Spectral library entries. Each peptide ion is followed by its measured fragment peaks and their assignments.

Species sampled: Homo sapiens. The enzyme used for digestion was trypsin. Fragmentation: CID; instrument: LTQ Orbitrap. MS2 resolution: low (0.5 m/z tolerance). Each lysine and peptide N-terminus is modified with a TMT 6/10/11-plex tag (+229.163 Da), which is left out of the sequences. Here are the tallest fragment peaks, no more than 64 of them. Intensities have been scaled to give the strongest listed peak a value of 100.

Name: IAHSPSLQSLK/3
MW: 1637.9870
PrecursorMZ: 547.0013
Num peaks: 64
230.19 3
280.21 2
319.63 5
343.63 6
352.93 3
376.20 34 y1+
377.18 8 y1+ M+1
402.76 12 b6-H2O++
409.26 2
411.85 15 b6++
414.34 4 b2+
426.16 3
436.32 2
445.34 6
446.73 2
447.72 4
450.45 6
453.96 3
454.66 8
459.32 20 b7-H2O++
468.14 14 b7++
468.88 4
476.96 6
477.76 2
489.39 21 y2+
490.53 5 y2+ M+1
492.03 3
492.78 4
501.40 28 y7++
503.24 2
505.22 2
513.15 2
518.37 6
523.34 16 a3+ or b8-H2O++
528.96 4
531.41 3
532.50 65 b8++
535.43 26
537.97 4
541.13 100 parent-H2O+++
542.32 3
551.19 3 b3+
558.16 2
561.70 2
566.86 25 b9-H2O++
576.25 62 y3+
577.31 10 y3+ M+1
608.82 6
609.78 3
610.56 2
618.56 3
620.38 2 b4-H2O+
623.64 21 b10-H2O++
632.49 6 b10++
638.46 28 b4+
686.40 3 y4-H2O+
687.38 6
704.35 19 y4+
705.31 6 y4+ M+1
741.19 5
817.21 2
818.01 3
904.56 3 y6+
935.53 8 b7+
Match confidence: firm, 99%

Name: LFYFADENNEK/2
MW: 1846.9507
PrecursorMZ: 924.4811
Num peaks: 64
315.33 6 a1+
343.21 21 b1+
376.26 20 y1+
462.21 12 a2+
490.28 40 b2+
491.37 4 b2+ M+1
505.30 9 y2+
619.23 10 y3+
625.40 9 a3+
653.22 37 b3+
654.34 4 b3+ M+1
716.23 4 y4-NH3+
733.37 26 y4+
772.34 10 a4+
800.38 27 b4+
801.49 4 b4+ M+1
843.13 4
844.38 10 y5-H2O+
845.41 15 y5-NH3+
846.87 5
862.51 68 y5+
863.85 4
864.67 6
871.30 18 b5+
872.26 6 b5+ M+1
891.62 9
892.83 16
893.60 7
894.35 5
895.14 3
901.63 14
906.86 5
907.76 5
912.97 6
915.32 11 parent-H2O++
916.12 23
977.36 29 y6+
978.80 3
986.61 100 b6+
1036.51 5
1048.51 37 y7+
1049.50 4 y7+ M+1
1115.56 20 b7+
1116.54 4 b7+ M+1
1178.56 5 y8-NH3+
1194.97 5
1195.60 48 y8+
1196.61 9 y8+ M+1
1229.58 10 b8+
1343.74 4 b9+
1358.69 34 y9+
1359.58 12 y9+ M+1
1472.60 21 b10+
1473.58 9 b10+ M+1
1474.82 4
1487.72 4 y10-H2O+
1505.60 39 y10+
1506.42 8 y10+ M+1
1618.55 6
1672.70 5
1673.79 4
1689.73 34
1690.73 28
1691.67 10
Match confidence: firm, 99%

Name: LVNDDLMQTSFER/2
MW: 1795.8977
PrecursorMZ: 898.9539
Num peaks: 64
315.19 9 a1+
343.22 22 b1+
344.14 7
414.17 5 a2+
442.23 17 b2+
556.27 10 b3+
612.66 4
671.25 58 b4+
672.21 8 b4+ M+1
689.09 5
767.39 8 y6+
769.77 5
785.66 4
786.48 100 b5+
787.59 6 b5+ M+1
788.20 8
821.00 6
830.60 4
831.34 15
840.52 4
858.42 18
860.55 6
868.82 9
869.60 10
875.59 7
876.72 13
877.93 9
881.21 11
882.18 5
884.67 10
888.40 5
890.24 34 parent-H2O++
961.59 4
963.59 4
967.97 8
968.70 24
1002.47 5 a7+
1005.22 8
1011.52 99 y8+
1029.19 4
1030.52 17 b7+
1051.38 5
1109.37 4 y9-NH3+
1126.52 71 y9+
1127.73 4
1158.62 18 b8+
1170.47 4
1215.59 5
1241.53 14 y10+
1242.42 5 y10+ M+1
1259.72 9 b9+
1328.73 5 b10-H2O+
1346.63 6 b10+
1355.69 37 y11+
1454.57 48 y12+
1455.50 10 y12+ M+1
1567.69 7
1594.78 5 a12+
1621.67 5
1622.67 16 b12+
1623.70 8 b12+ M+1
1638.74 23
1639.73 18
1640.55 4
Match confidence: firm, 99%

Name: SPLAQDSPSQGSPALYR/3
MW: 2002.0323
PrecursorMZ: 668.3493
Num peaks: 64
295.15 4
299.74 4
313.08 9
317.15 5 b1+
338.11 20 y2+
400.10 4
421.15 9
446.70 4 y8++
451.07 11 y3+
455.95 8
464.80 32 b7++
473.24 5
504.46 11 b8-H2O++
527.31 18 b3+
529.43 36 y10-H2O++
538.44 100 y10++
547.95 6
556.65 13 b9++
573.03 8
582.04 17 y11++
598.28 17 b4+
599.30 4 b4+ M+1
602.75 9
611.82 19 b10-H2O++
619.31 41 y5+
620.63 16 b10++
630.39 7 y12-H2O++
639.18 5 y12++
640.54 10
649.48 39 b11++
650.95 8
656.66 90
659.41 10
662.19 12
683.62 7
684.39 8
692.91 21 b12++
706.36 16 y6+
714.91 4
726.32 19 b5+
745.32 5 y7-H2O+
763.33 50 y7+
764.44 12 y7+ M+1
765.61 7
768.15 6
777.15 16 b14++
824.65 9
833.53 23 b15++
841.42 18 b6+
891.47 9 y8+
906.17 9
910.50 5 b7-H2O+
914.77 7
915.39 8
927.31 4
928.43 76 b7+
929.46 27 b7+ M+1
978.51 5 y9+
1057.52 6 y10-H2O+
1058.54 4 y10-H2O+ M+1
1075.56 19 y10+
1076.56 8 y10+ M+1
1112.62 4 b9+
1162.84 4
Match confidence: firm, 99%

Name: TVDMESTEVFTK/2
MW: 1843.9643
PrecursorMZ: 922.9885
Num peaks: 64
331.19 17 b1+
376.20 22 y1+
477.15 21 y2+
512.91 12
529.01 16
545.20 100 b3+
546.18 47 b3+ M+1
624.37 40 y3+
625.45 11 y3+ M+1
630.43 10
651.17 19
676.17 21 b4+
696.67 12
698.13 12
723.25 39 y4+
724.52 16
750.47 11
805.37 24 b5+
806.00 11
850.22 17
861.79 13
874.61 25
875.72 10
883.06 11
885.56 13
891.04 34
892.49 25 b6+
901.42 14
905.51 22
914.43 68 parent-H2O++
953.73 13 y6+
971.58 79
972.46 12
1017.37 14
1032.56 11
1035.24 52
1036.05 49
1040.46 21 y7+
1041.51 33
1095.47 13
1099.15 17
1119.87 14
1120.83 15
1122.67 29 b8+
1123.51 46
1128.38 19
1157.14 10
1170.58 23
1172.34 21
1207.08 13
1217.72 19
1221.40 17 b9+
1222.55 28
1227.52 17
1235.65 10
1300.61 58 y9+
1301.62 94
1302.57 11
1369.60 34
1416.70 10
1515.62 32
1686.64 12
1687.73 40
1688.81 63
Match confidence: firm, 99%

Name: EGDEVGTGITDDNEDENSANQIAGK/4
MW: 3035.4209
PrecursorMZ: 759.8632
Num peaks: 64
376.27 5 y1+
433.25 41 y2+
434.21 6 y2+ M+1
478.95 8
487.84 3
503.52 4
504.31 74 y3+
505.29 17 y3+ M+1
506.16 3
514.39 2
531.16 3 b3+
544.54 18 b9++
566.60 2
585.58 3
594.93 19 b10++
617.33 10 y4+
618.47 2 y4+ M+1
660.30 8 b4+
724.01 4
731.46 4
746.60 3
751.32 4
795.80 5
801.78 18
807.64 24
810.18 4
823.03 3
830.28 5
831.74 17 b14++
833.36 5
834.05 5
836.48 4
839.52 50
844.51 3
845.42 100
856.88 3
857.82 4
863.25 19
867.01 3
869.12 56
879.78 3
888.05 6
888.80 3
917.25 5
918.26 3
925.51 14
944.42 3
954.10 3
966.75 7
974.41 9 b8+
975.72 23 y16++
1002.08 3
1010.79 5
1054.21 5
1060.38 5
1080.39 3
1081.09 4
1087.54 10 b9+
1088.62 5 b9+ M+1
1089.76 4
1201.73 3
1202.72 4
1210.86 13 b21++
1211.74 3
Match confidence: firm, 99%